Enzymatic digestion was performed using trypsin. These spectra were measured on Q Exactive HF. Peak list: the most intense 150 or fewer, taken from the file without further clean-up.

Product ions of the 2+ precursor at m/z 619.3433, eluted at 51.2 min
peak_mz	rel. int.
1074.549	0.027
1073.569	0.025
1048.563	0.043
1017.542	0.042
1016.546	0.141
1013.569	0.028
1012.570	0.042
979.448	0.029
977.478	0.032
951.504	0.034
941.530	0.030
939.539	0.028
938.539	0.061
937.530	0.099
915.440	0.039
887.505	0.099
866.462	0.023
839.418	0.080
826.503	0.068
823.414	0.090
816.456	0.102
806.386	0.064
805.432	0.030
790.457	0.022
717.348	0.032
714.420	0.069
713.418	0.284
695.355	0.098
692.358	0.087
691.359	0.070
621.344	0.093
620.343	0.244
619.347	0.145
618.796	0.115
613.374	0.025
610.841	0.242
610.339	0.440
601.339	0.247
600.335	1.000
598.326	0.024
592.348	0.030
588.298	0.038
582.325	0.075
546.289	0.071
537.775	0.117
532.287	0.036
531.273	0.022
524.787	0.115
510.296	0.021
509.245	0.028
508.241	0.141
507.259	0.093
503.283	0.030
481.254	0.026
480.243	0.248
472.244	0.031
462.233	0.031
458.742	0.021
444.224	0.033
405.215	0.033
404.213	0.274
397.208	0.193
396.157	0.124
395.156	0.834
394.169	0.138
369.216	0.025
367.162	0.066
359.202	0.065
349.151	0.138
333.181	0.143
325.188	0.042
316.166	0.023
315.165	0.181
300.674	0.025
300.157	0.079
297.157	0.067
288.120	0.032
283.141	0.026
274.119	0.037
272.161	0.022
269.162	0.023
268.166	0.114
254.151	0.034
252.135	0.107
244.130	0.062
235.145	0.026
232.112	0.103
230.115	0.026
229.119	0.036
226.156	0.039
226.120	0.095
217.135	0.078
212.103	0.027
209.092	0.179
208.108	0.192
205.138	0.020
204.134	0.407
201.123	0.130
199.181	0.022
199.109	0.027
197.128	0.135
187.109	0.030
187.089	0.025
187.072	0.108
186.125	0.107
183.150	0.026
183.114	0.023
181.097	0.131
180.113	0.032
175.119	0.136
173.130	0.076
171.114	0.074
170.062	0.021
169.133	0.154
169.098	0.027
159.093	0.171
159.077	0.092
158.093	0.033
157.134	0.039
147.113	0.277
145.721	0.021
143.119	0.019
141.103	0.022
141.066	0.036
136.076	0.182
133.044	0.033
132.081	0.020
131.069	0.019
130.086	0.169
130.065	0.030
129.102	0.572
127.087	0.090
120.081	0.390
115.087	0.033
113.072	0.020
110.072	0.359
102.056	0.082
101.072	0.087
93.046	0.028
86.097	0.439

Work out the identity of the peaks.
147.11 = y1 +K, 204.13 = y2 +G, 333.18 = y3 +E, 404.21 = y4 +A, 503.28 = y5 +V, 600.34 = y6 +P, 300.67 = y6++, 713.42 = y7 +I, 826.50 = y8 +I, 941.53 = y9 +D, 1012.57 = y10 +A, 226.12 = b2 +QP, 297.16 = b3 +A, 129.10 = y1-H2O, 130.09 = y1-NH3, 186.13 = y2-H2O, 187.11 = y2-NH3, 315.17 = y3-H2O, 582.33 = y6-H2O, 208.11 = b2-H2O, 209.09 = b2-NH3, 394.17 = b4-H2O, 395.16 = b4-NH3, 507.26 = b5-H2O, 508.24 = b5-NH3, 816.46 = b8-H2O, 887.51 = b9-H2O, 1016.55 = b10-H2O, 1073.57 = b11-H2O, 1074.55 = b11-NH3, 101.07 = a1, 269.16 = a3, 610.34 = precursor-H2O++, 619.35 = precursor++, 141.10 = internal PA-CO, 143.12 = internal VA-CO, 159.08 = internal AD-CO, 169.10 = internal PA, 169.13 = internal PV-CO, 171.11 = internal VA, 187.07 = internal AD, 197.13 = internal PV, 201.12 = internal DI-CO, 229.12 = internal DI, 268.17 = internal PVA, 300.16 = internal ADI, 397.21 = internal PADI, 510.30 = internal PADII, 86.10 = L/I immonium, 102.06 = E immonium, 205.14 = y2 iso1, 316.17 = y3-H2O iso1, 396.16 = b4-NH3 iso1, 405.22 = y4 iso1, 509.25 = b5-NH3 iso1, 601.34 = y6 iso1, 610.84 = precursor-H2O++ iso1, 714.42 = y7 iso1, 1013.57 = y10 iso1, 1017.54 = b10-H2O iso1

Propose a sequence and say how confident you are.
{"QPADIIPVAEGK": "99%"}

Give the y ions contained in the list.
y1, y2, y3, y4, y5, y6, y7, y8, y9 and y10.

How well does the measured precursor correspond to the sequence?
Against the calculated m/z of 619.3430, the error is +0.5 ppm.

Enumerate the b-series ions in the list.
b2 and b3.

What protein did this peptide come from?
Uncharacterized protein (DPMN_118122, A0A9D4JN80), residues 2724 to 2735.